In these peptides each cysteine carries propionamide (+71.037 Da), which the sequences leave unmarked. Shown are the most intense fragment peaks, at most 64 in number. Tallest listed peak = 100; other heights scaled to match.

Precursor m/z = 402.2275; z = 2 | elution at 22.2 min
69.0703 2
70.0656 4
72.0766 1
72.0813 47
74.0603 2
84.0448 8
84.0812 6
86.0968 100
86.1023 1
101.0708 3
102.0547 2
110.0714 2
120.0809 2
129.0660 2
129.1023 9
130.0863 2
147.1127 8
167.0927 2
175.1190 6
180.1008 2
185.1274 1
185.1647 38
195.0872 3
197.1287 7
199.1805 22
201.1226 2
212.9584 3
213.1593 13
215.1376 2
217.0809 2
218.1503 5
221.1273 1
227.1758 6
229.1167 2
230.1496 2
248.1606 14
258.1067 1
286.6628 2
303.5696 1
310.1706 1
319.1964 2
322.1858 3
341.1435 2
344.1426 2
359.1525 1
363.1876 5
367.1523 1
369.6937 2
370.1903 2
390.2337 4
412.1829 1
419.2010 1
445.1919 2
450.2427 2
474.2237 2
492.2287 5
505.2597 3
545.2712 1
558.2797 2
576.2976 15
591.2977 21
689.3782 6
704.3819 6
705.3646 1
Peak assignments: 147.11 (y1), 248.16 (y2), 363.19 (y3), 492.23 (y4), 591.30 (y5), 704.38 (y6), 213.16 (b2), 129.10 (y1-H2O), 130.09 (y1-NH3), 230.15 (y2-H2O), 474.22 (y4-H2O), 185.16 (a2), 201.12 (internal-VE-CO), 217.08 (internal-DT), 229.12 (internal-VE), 344.14 (internal-VED), 445.19 (internal-VEDT), 72.08 (V immonium), 74.06 (T immonium), 84.04 (E-H2O immonium), 84.08 (K-NH3 immonium), 86.10 (L/I immonium), 102.05 (E immonium)
Best candidate: VLVEDTK
Confidence: high, 99%
Elemental formula: C35H62N8O13
Calculated mass: 802.4436 Da
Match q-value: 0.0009
Species: Bos taurus
Precursor neutral mass: 802.440 Da
Residues the ladder does not order: none
Probable second peptide in the scan: ILADATAK (2+, m/z 401.74): 218.15 (y2), 227.18 (b2), 319.20 (y3), 390.23 (y4), 505.26 (y5), 576.30 (y6), 689.38 (y7)

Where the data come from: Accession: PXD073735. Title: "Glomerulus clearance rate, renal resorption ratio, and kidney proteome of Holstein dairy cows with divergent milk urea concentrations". Species sampled: Bos taurus. Sample conditions: strain: German Holstein; material: kidney cortex and medulla; medium: total mixed ration, 15% crude protein. Digestion of the proteins employed trypsin. Spectrometer: Q Exactive HF.